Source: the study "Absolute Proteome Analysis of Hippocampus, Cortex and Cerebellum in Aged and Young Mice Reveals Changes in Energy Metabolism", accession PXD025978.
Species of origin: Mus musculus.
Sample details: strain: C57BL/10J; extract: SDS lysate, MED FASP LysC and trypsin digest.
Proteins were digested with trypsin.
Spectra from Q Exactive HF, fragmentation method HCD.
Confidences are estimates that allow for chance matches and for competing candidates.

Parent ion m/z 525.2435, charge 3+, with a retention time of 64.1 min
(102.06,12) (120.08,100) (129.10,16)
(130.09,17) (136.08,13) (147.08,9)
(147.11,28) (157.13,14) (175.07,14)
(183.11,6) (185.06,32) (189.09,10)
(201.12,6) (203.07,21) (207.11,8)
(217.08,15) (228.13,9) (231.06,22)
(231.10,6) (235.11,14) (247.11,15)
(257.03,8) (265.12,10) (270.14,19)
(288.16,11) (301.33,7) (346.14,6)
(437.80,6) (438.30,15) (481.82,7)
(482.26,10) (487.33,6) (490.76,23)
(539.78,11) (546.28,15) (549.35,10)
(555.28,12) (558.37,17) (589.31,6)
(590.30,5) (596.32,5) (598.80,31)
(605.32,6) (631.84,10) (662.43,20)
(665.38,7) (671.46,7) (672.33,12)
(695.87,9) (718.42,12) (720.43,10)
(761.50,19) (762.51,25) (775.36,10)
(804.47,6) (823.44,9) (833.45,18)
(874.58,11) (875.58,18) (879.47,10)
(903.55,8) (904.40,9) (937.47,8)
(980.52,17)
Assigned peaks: {"immonium E": 102.06, "immonium F": 120.08, "y1-H2O": 129.10, "y1-NH3": 130.09, "y1": 147.11, "a2": 203.07, "b2": 231.06, "y8++": 490.76, "y9-H2O++": 546.28, "y9++": 555.28, "y10++": 598.80, "y11++": 672.33, "y6": 718.42, "y7": 833.45, "y8": 980.52}
Proposed peptides:
  DDFSEFDNLRTSK | 0.99
PTMs: none
Formula: C67H100N18O26
Intensity explained: 40%
Bonds covered: 7 of 12
Protein match: Epsin-2 (Epn2, Q8CHU3)
Measured neutral mass: 1572.709 Da
Looks chimeric with: RPTSFADELAARIK/3 at m/z 525.62, with y4 487.33, y5 558.37, b5 589.31, y6 671.46